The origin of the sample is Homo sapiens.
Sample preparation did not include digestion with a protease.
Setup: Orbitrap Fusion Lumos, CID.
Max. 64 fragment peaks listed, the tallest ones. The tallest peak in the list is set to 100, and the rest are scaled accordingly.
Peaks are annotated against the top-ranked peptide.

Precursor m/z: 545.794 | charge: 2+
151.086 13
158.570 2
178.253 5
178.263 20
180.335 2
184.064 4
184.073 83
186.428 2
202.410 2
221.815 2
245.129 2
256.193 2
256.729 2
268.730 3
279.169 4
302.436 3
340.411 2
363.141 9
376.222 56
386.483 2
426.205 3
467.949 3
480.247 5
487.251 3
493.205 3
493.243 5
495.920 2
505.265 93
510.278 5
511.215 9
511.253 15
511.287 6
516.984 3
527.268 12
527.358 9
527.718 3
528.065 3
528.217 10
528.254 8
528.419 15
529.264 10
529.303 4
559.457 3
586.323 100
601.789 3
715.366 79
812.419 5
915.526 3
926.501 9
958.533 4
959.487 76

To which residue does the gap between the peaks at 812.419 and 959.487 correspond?
Here the gap is 147.068, a match for phenylalanine (F) with its residue mass of 147.068.

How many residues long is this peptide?
Residues: 9.

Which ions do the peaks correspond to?
  279.169 y2+
  376.222 y3+
  505.265 y4+
  487.251 b4+
  586.323 b5+
  715.366 b6+
  812.419 b7+
  959.487 b8+
  245.129 int PF

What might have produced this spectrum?
LPEFVEPFL (99%)